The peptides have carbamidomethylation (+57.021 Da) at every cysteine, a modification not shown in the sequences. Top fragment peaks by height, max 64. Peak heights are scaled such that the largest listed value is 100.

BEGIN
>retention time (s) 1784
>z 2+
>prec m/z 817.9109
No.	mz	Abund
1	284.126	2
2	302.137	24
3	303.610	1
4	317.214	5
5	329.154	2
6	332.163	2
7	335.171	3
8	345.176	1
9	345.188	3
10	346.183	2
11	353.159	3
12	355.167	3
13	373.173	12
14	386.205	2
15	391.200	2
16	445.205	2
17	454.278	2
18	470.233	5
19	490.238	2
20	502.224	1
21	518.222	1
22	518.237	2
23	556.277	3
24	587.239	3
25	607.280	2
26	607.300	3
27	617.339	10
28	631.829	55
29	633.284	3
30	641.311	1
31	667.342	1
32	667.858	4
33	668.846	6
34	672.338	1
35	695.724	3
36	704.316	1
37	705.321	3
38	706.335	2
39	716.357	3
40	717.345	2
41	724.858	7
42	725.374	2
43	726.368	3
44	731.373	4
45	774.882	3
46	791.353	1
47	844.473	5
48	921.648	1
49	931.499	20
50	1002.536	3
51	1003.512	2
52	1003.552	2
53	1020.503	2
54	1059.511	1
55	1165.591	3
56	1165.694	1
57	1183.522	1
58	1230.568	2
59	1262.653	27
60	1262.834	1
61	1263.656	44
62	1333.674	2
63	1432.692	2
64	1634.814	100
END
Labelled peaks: 1634.814: parent, 631.829: y11++, 1262.653: y11, 302.137: b3, 931.499: y8, 373.173: b4, 617.339: y5, 724.858: y13++, 844.473: y7, 317.214: y3, 470.233: b5, 731.373: y6, 716.357: b13++, 1002.536: y9, 355.167: b4-H2O, 1165.591: y10, 633.284: b6, 386.205: int(ASLN), 332.163: int(APY), 284.126: b3-H2O, 454.278: y4, 1333.674: y12, 345.176: a4, 791.353: b8, 704.316: b7, 667.342: y12++
Call: SVDAPYASLNYHIGK
How sure: toss-up
Alternatives: SVDAPYASINYHIGK, toss-up

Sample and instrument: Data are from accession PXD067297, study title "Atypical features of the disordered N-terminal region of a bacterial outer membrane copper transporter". Sample: Caulobacter vibrioides NA1000. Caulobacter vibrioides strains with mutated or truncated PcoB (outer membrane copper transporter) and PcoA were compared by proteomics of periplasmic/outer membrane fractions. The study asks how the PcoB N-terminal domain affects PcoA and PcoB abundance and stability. Recorded for this sample: strain: NA1000; medium: PYE. Protease: trypsin. Recorded on timsTOF Pro.